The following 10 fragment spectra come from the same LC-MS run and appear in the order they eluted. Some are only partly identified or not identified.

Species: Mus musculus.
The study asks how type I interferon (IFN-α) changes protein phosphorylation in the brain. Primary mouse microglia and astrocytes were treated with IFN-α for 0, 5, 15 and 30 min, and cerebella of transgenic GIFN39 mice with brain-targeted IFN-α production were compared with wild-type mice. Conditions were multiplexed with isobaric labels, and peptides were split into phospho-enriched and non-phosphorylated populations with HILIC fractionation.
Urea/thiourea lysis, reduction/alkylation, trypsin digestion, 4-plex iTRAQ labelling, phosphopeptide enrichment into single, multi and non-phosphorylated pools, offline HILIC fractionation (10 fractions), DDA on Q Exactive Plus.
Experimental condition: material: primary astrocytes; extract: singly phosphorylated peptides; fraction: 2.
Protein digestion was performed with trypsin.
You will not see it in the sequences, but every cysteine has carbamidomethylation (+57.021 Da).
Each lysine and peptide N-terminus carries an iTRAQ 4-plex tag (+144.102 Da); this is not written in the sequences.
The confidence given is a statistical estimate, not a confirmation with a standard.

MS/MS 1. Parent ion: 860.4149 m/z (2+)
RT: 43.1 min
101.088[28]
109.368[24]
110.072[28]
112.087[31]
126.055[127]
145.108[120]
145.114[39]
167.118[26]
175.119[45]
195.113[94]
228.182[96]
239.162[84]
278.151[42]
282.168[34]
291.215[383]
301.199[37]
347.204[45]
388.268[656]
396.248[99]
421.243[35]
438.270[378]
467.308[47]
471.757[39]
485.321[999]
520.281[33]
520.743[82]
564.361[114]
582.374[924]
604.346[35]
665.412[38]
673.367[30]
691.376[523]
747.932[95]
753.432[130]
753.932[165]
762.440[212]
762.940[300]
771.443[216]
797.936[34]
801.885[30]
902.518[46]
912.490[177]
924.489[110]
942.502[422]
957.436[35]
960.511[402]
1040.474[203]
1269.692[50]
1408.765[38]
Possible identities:
* HRPSS(+79.97)PAT(+79.97)PPPK (prob. 75%)
* HRPS(+79.97)SPAT(+79.97)PPPK (prob. 20%)
Species: Mus musculus
Fragment matches (top candidate):
- 110.072: imm. H
- 112.087: imm. R-NH3
- 145.108: intact tag
- 167.118: internal-PP-CO
- 195.113: internal-PP
- 282.168: b1+
- 291.215: y1+
- 388.268: y2+
- 421.243: b2-NH3+
- 438.270: b2+
- 467.308: y3-H2O+
- 485.321: y3+
- 520.743: b8-H3PO4++
- 564.361: y4-H2O+
- 582.374: y4+
- 604.346: b4-H2O+
- 665.412: y5-H3PO4+
- 691.376: b5-H3PO4+
- 957.436: b7+
- 1040.474: b8-H3PO4+

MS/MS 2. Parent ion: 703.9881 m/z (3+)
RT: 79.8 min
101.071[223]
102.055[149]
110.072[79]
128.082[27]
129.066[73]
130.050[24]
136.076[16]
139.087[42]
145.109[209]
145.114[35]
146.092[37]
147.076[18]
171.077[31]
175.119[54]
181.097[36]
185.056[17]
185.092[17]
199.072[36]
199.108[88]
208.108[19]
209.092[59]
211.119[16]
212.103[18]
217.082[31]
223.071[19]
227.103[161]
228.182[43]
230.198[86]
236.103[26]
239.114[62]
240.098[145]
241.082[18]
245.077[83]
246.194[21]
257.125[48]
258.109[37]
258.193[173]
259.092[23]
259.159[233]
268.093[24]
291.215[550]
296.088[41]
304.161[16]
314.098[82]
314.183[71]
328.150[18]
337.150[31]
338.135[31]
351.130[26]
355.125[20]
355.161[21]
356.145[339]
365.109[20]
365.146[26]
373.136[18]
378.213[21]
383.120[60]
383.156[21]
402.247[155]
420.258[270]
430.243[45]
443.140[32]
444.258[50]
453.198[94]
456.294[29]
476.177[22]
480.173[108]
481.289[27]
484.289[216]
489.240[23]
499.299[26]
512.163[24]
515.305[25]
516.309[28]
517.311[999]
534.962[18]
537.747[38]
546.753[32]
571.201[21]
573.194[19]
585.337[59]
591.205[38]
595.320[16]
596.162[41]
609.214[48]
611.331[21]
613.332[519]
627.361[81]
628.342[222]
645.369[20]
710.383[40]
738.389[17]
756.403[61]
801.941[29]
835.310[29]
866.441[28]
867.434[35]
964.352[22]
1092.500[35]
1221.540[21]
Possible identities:
* LPEEPS(+79.97)SEDEQQPEK (prob. 50%)
* LPEEPSS(+79.97)EDEQQPEK (prob. 45%)
Species: Mus musculus
Fragment matches (top candidate):
- 101.071: imm. Q
- 102.055: imm. E
- 145.109: intact tag
- 199.072: internal-SE-H2O
- 199.108: internal-PE-CO
- 209.092: internal-PE-H2O
- 217.082: internal-SE
- 227.103: internal-PE
- 230.198: a1+
- 240.098: internal-EQ-H2O
- 241.082: internal-EE-H2O
- 245.077: internal-ED
- 257.125: internal-QQ
- 258.109: internal-EQ
- 258.193: b1+
- 259.092: internal-EE
- 259.159: y3++
- 291.215: y1+
- 314.183: y4-H2O++
- 337.150: internal-QPE-H2O
- 338.135: internal-PEE-H2O
- 355.125: internal-DEQ-H2O
- 355.161: internal-QPE
- 356.145: internal-PEE
- 373.136: internal-DEQ
- 378.213: y5-H2O++
- 402.247: y2-H2O+
- 420.258: y2+
- 453.198: internal-PEEP
- 456.294: a3+
- 484.289: b3+
- 499.299: y3-H2O+
- 517.311: y3+
- 585.337: a4+
- 595.320: b4-H2O+
- 596.162: internal-PS(+79.97)SED
- 613.332: b4+
- 627.361: y4-H2O+
- 628.342: y4-NH3+
- 645.369: y4+
- 710.383: b5+
- 756.403: y5-NH3+
- 866.441: b7-H3PO4+

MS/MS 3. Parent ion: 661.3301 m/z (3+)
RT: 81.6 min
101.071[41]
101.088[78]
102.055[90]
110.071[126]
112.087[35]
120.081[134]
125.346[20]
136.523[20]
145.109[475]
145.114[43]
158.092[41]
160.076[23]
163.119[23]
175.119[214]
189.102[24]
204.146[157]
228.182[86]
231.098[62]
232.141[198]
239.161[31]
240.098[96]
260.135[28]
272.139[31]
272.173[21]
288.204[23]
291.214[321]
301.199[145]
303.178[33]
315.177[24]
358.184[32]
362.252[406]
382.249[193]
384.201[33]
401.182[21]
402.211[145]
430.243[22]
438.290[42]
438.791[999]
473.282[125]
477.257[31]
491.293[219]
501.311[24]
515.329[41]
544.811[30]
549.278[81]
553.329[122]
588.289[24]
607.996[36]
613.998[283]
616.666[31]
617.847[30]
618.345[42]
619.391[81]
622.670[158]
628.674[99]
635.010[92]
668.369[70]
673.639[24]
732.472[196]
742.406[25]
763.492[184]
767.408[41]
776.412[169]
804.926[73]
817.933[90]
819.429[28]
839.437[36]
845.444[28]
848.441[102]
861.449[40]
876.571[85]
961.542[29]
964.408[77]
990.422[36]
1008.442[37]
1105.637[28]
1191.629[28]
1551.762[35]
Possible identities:
* STS(+79.97)FTENDLKEAK (prob. 70%)
* ST(+79.97)SFTENDLKEAK (prob. 25%)
Species: Mus musculus
Fragment matches (top candidate):
- 102.055: imm. E
- 120.081: imm. F
- 145.109: intact tag
- 204.146: a1+
- 231.098: internal-TE
- 232.141: b1+
- 291.214: y1+
- 315.177: b2-H2O+
- 362.252: y2+
- 382.249: y4++
- 402.211: b3-H3PO4+
- 438.791: y5++
- 473.282: y3-H2O+
- 491.293: y3+
- 501.311: internal-DLK
- 515.329: internal-LKE
- 544.811: y7-NH3++
- 549.278: b4-H3PO4+
- 553.329: y7++
- 617.847: y8++
- 618.345: y8++ iso1
- 628.674: precursor-H3PO4+++
- 668.369: y9++
- 763.492: y4+
- 776.412: y11-H3PO4++
- 876.571: y5+
- 1008.442: b8-H3PO4+
- 1105.637: y7+

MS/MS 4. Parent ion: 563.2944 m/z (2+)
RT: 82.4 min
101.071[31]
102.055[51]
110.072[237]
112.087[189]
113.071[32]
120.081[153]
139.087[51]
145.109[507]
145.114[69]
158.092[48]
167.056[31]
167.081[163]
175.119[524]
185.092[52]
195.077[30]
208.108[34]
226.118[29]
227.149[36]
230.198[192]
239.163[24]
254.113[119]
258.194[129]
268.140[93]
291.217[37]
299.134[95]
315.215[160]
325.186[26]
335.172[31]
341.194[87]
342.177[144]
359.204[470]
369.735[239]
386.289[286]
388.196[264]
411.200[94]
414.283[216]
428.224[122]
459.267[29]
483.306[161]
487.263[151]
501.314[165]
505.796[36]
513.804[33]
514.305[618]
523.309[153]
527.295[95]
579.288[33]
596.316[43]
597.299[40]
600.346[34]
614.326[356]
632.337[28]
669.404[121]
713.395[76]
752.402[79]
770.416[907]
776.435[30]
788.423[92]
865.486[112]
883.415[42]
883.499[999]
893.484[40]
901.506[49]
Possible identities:
* LGVSVS(+79.97)PSR (prob. 99%)
Formula: C42[13C]3H81N13[15N]O17P
Matched intensity: 60%
Species: Mus musculus
Fragment matches:
- 112.087: imm. R-NH3
- 145.109: intact tag
- 158.092: y1-NH3+
- 167.081: internal-PS-H2O
- 175.119: y1+
- 185.092: internal-PS
- 230.198: a1+
- 258.194: b1+
- 315.215: b2+
- 341.194: y3-H2O+
- 342.177: y3-NH3+
- 359.204: y3+
- 386.289: a3+
- 414.283: b3+
- 428.224: y4-H3PO4+
- 483.306: b4-H2O+
- 501.314: b4+
- 514.305: precursor-H3PO4++
- 527.295: y5-H3PO4+
- 614.326: y6-H3PO4+
- 669.404: b6-H3PO4+
- 713.395: y7-H3PO4+
- 770.416: y8-H3PO4+

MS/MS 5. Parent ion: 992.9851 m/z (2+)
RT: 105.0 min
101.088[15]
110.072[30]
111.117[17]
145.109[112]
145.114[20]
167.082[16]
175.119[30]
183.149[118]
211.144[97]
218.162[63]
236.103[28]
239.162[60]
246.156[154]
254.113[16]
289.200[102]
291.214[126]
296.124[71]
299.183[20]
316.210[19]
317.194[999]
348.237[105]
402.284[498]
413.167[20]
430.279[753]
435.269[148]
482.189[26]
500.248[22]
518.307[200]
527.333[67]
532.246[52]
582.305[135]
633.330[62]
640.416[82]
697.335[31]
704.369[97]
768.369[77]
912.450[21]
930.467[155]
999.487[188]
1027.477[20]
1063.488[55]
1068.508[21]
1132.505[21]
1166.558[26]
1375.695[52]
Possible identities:
* TAIPLPSS(+79.97)PEADM(+15.99)SGK (prob. 98%)
Formula: C76[13C]6H138N19[15N]2O31PS
Matched intensity: 86%
Species: Mus musculus
Fragment matches:
- 145.109: intact tag
- 183.149: internal-IP-CO
- 211.144: internal-IP
- 218.162: a1+
- 246.156: b1+
- 289.200: a2+
- 291.214: y1+
- 299.183: b2-H2O+
- 317.194: b2+
- 348.237: y2+
- 402.284: a3+
- 413.167: internal-PEAD
- 430.279: b3+
- 435.269: y3+
- 518.307: y4-CH4SO+
- 527.333: b4+
- 532.246: y9-H3PO4++
- 582.305: y4+
- 633.330: y5-CH4SO+
- 640.416: b5+
- 697.335: y5+
- 704.369: y6-CH4SO+
- 768.369: y6+
- 930.467: y8-CH4SO+
- 1063.488: y9-H3PO4+

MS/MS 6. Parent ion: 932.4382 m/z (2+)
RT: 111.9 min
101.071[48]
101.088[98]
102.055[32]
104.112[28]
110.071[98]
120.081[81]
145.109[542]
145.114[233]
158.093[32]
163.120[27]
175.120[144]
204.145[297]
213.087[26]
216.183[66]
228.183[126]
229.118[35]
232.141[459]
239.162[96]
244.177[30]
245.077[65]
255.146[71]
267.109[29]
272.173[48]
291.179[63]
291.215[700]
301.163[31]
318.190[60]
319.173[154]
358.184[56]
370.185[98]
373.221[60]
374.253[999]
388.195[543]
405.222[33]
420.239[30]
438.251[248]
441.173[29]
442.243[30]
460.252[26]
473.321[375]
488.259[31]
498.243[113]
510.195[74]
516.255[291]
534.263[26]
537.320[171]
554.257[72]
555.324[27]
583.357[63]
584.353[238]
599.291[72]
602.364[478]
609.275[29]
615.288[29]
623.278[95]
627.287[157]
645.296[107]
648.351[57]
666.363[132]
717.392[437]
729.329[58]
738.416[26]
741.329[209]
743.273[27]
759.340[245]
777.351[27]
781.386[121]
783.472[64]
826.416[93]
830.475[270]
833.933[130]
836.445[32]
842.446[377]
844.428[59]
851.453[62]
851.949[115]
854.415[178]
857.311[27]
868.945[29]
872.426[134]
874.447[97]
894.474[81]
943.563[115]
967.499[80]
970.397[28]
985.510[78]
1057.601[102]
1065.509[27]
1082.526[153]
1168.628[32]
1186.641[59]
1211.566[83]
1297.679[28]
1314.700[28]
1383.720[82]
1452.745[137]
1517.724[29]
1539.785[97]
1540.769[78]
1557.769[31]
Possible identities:
* SSS(+79.97)QENLLDEVM(+15.99)K (prob. 99%)
Formula: C68[13C]6H127N18[15N]2O31PS
Matched intensity: 59%
Species: Mus musculus
Fragment matches:
- 101.071: imm. Q
- 102.055: imm. E
- 145.109: intact tag
- 204.145: a1+
- 232.141: b1+
- 291.179: a2+
- 291.215: y1+
- 301.163: b2-H2O+
- 319.173: b2+
- 374.253: y2-CH4SO+
- 388.195: b3-H3PO4+
- 420.239: y2-H2O+
- 438.251: y2+
- 473.321: y3-CH4SO+
- 516.255: b4-H3PO4+
- 537.320: y3+
- 602.364: y4-CH4SO+
- 645.296: b5-H3PO4+
- 648.351: y4-H2O+
- 666.363: y4+
- 717.392: y5-CH4SO+
- 743.273: b5+
- 759.340: b6-H3PO4+
- 781.386: y5+
- 830.475: y6-CH4SO+
- 857.311: b6+
- 872.426: b7-H3PO4+
- 894.474: y6+
- 943.563: y7-CH4SO+
- 970.397: b7+
- 985.510: b8-H3PO4+
- 1057.601: y8-CH4SO+
- 1186.641: y9-CH4SO+
- 1314.700: y10-CH4SO+

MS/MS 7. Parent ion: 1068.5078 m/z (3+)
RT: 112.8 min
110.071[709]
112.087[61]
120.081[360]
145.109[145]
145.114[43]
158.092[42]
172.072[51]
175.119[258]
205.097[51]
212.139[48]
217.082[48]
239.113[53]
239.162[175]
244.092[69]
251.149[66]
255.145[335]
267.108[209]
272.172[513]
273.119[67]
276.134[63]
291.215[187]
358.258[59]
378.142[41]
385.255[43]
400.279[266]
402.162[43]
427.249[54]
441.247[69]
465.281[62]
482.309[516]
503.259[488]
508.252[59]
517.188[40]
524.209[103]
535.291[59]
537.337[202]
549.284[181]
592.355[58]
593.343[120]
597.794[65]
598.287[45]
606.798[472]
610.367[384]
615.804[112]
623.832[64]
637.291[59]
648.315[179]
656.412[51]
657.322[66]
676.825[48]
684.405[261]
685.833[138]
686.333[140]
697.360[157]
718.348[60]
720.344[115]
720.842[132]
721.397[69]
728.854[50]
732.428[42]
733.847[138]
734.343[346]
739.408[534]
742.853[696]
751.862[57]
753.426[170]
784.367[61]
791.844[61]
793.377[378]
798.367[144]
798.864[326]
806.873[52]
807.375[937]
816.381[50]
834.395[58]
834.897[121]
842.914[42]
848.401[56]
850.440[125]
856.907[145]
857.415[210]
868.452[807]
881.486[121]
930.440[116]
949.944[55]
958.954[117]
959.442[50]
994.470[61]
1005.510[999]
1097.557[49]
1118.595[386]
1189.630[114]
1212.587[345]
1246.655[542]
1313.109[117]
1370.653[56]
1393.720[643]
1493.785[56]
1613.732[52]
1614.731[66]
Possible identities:
* VRHFS(+79.97)QSEDTGNEVFGALHEEQPLPR (prob. 95%)
* VRHFSQS(+79.97)EDTGNEVFGALHEEQPLPR (prob. 5%)
Formula: C133[13C]3H208N40[15N]O47P
Matched intensity: 79%
Species: Mus musculus
Fragment matches (top candidate):
- 110.071: imm. H
- 112.087: imm. R-NH3
- 120.081: imm. F
- 145.109: intact tag
- 158.092: y1-NH3+
- 172.072: internal-GN
- 175.119: y1+
- 205.097: internal-FG
- 217.082: internal-SE
- 239.113: internal-HE-CO
- 244.092: internal-NE
- 251.149: internal-LH
- 255.145: y2-NH3+
- 267.108: internal-HE
- 272.172: y2+
- 273.119: internal-TGN
- 276.134: internal-FGA
- 385.255: y3+
- 400.279: b2+
- 402.162: internal-TGNE
- 441.247: b6-H3PO4++
- 465.281: y4-NH3+
- 482.309: y4+
- 503.259: y8++
- 524.209: internal-HEEQ
- 537.337: b3+
- 549.284: b8-H3PO4++
- 593.343: y5-NH3+
- 606.798: b9-H3PO4++
- 610.367: y5+
- 623.832: y11++
- 656.412: a4+
- 657.322: b10-H3PO4++
- 684.405: b4+
- 685.833: b11-H3PO4++
- 686.333: b11-H3PO4++ iso1
- 697.360: y12++
- 721.397: y6-H2O+
- 739.408: y6+
- 742.853: b12-H3PO4++
- 753.426: b5-H3PO4+
- 791.844: b12++
- 807.375: b13-H3PO4++
- 850.440: y7-H2O+
- 856.907: b14-H3PO4++
- 857.415: b14-H3PO4++ iso1
- 868.452: y7+
- 881.486: b6-H3PO4+
- 930.440: b15-H3PO4++
- 958.954: b16-H3PO4++
- 994.470: b17-H3PO4++
- 1005.510: y8+
- 1097.557: b8-H3PO4+
- 1118.595: y9+
- 1189.630: y10+
- 1212.587: b9-H3PO4+
- 1246.655: y11+
- 1370.653: b11-H3PO4+
- 1393.720: y12+
- 1613.732: b13-H3PO4+
- 1614.731: b13-H3PO4+ iso1

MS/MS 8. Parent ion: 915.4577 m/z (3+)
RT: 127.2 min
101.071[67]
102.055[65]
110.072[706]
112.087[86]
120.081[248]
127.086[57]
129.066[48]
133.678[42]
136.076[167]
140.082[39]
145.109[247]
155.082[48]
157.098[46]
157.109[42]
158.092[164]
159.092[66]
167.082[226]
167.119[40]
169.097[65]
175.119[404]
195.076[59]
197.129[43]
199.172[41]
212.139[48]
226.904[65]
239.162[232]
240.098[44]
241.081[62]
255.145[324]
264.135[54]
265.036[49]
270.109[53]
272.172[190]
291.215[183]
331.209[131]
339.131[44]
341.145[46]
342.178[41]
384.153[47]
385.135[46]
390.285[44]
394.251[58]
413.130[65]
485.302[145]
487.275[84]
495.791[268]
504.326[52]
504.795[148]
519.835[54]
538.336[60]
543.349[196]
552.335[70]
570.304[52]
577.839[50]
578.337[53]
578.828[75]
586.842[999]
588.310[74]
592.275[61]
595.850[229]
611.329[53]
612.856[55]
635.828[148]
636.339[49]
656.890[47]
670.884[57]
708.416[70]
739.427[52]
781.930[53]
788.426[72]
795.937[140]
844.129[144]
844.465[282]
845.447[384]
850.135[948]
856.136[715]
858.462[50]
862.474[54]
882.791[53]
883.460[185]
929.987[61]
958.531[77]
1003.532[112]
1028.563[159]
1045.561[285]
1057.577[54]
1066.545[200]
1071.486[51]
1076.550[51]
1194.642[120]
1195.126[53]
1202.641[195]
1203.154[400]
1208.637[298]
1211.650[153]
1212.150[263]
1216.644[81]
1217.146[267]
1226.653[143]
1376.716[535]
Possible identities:
* KGS(+79.97)FSGRLS(+79.97)PAYSLGSLTGASPR (prob. 75%)
* KGSFS(+79.97)GRLS(+79.97)PAYSLGSLTGASPR (prob. 20%)
Species: Mus musculus
Fragment matches (top candidate):
- 112.087: imm. R-NH3
- 120.081: imm. F
- 136.076: imm. Y
- 145.109: intact tag
- 157.109: y1-H2O+
- 158.092: y1-NH3+
- 175.119: y1+
- 255.145: y2-NH3+
- 272.172: y2+
- 342.178: y3-NH3+
- 495.791: b7-H3PO4++
- 543.349: b3-H3PO4+
- 552.335: b8-H3PO4++
- 570.304: y6-H2O+
- 588.310: y6+
- 635.828: b9-H3PO4++
- 788.426: y8+
- 845.447: y9+
- 882.791: precursor-H3PO4+++
- 958.531: y10+
- 1003.532: y20-H3PO4++
- 1045.561: y11+
- 1208.637: y12+
- 1376.716: y14+

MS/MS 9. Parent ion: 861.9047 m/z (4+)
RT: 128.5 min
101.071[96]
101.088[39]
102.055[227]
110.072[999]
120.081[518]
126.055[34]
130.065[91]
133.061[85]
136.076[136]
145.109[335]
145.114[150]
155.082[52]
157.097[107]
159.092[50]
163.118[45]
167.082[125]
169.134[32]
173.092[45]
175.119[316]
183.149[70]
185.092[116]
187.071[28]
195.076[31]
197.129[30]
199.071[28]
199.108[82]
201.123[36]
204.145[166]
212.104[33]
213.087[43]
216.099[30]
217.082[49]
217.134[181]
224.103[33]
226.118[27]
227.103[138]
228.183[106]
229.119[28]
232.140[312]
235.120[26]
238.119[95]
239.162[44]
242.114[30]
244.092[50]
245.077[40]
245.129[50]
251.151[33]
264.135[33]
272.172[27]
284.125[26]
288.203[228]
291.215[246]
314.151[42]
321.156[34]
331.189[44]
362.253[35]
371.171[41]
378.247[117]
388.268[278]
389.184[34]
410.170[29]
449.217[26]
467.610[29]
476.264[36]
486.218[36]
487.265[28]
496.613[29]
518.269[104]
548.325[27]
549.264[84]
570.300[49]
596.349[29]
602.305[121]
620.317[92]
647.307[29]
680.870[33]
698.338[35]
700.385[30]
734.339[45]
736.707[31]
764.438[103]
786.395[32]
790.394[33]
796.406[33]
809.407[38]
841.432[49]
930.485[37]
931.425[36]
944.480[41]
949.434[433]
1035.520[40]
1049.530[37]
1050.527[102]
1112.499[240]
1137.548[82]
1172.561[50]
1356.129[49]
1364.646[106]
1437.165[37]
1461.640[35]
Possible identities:
* SPFGSPS(+79.97)AEALSSRLSWPNHYSGASENQTR (prob. 40%)
* SPFGSPSAEALSSRLS(+79.97)WPNHYSGASENQTR (prob. 15%)
* SPFGS(+79.97)PSAEALSSRLSWPNHYSGASENQTR (prob. 10%)
* SPFGSPSAEALSS(+79.97)RLSWPNHYSGASENQTR (prob. 10%)
Fragment matches (top candidate):
- 101.071: imm. Q
- 102.055: imm. E
- 110.072: imm. H
- 120.081: imm. F
- 136.076: imm. Y
- 145.109: intact tag
- 157.097: internal-SP-CO
- 159.092: imm. W
- 167.082: internal-SP-H2O
- 175.119: y1+
- 185.092: internal-SP
- 199.071: internal-SE-H2O
- 201.123: internal-LS
- 204.145: a1+
- 212.104: internal-PN
- 216.099: internal-SGA
- 217.082: internal-SE
- 217.134: internal-PF-CO
- 224.103: internal-GSP-H2O
- 232.140: b1+
- 242.114: internal-GSP
- 244.092: internal-EN
- 245.129: internal-PF
- 371.171: internal-SWP
- 389.184: internal-PFGS
- 476.264: b3+
- 518.269: y4+
- 602.305: b5-H2O+
- 620.317: b5+
- 647.307: y5+
- 734.339: y6+
- 786.395: b7-H3PO4+
- 931.425: y9-H2O+
- 949.434: y9+
- 1049.530: b19-H3PO4++
- 1112.499: y10+
- 1172.561: y21-NH3++
- 1356.129: b24++

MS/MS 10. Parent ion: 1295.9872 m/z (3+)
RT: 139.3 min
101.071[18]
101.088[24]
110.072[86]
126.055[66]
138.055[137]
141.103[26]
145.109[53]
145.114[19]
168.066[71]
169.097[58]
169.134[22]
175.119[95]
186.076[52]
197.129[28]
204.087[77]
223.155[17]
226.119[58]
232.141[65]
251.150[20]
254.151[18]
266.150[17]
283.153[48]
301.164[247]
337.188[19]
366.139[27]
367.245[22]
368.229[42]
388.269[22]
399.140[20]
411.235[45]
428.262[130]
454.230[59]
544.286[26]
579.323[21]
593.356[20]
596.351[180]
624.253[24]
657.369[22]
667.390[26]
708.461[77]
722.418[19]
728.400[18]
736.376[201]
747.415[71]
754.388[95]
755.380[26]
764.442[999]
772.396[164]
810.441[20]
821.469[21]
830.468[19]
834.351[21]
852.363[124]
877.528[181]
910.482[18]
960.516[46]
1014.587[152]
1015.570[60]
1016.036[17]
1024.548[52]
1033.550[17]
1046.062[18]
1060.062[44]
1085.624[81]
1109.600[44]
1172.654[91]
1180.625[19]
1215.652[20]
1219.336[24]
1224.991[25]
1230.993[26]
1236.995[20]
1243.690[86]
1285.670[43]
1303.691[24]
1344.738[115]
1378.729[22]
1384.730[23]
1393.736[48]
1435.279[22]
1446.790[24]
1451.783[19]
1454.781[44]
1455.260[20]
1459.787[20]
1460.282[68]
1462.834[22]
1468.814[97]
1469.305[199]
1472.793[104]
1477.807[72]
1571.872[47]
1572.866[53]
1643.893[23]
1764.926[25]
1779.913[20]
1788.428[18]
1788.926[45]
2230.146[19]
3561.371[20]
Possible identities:
* SS(+79.97)PQLDPLRKS(+79.97)PTMEQAVQTASAHLPAPAPVGR (prob. 70%)
* S(+79.97)SPQLDPLRKS(+79.97)PTMEQAVQTASAHLPAPAPVGR (prob. 15%)
* SS(+79.97)PQLDPLRKSPT(+79.97)MEQAVQTASAHLPAPAPVGR (prob. 10%)
Species: Mus musculus
Fragment matches (top candidate):
- 101.071: imm. Q
- 110.072: imm. H
- 141.103: internal-PA-CO
- 145.109: intact tag
- 169.097: internal-PA
- 169.134: internal-PV-CO
- 175.119: y1+
- 197.129: internal-PV
- 223.155: internal-HL-CO
- 226.119: internal-PQ
- 232.141: b1+
- 251.150: internal-HL
- 254.151: internal-PVG
- 266.150: internal-PAP
- 301.164: b2-H3PO4+
- 337.188: internal-PAPA
- 367.245: internal-PLR
- 399.140: b2+
- 411.235: y4-NH3+
- 428.262: y4+
- 454.230: internal-PQLD
- 579.323: y6-NH3+
- 596.351: y6+
- 624.253: b4+
- 667.390: y7+
- 747.415: y8-NH3+
- 754.388: b6-H3PO4+
- 764.442: y8+
- 834.351: b6-H2O+
- 852.363: b6+
- 877.528: y9+
- 1014.587: y10+
- 1016.036: y20++
- 1085.624: y11+
- 1172.654: y12+
- 1243.690: y13+
- 1344.738: y14+
- 1454.781: y15-H2O+
- 1468.814: y27-H3PO4++
- 1469.305: y27-H3PO4++ iso1
- 1472.793: y15+
- 1571.872: y16+
- 1572.866: y16+ iso1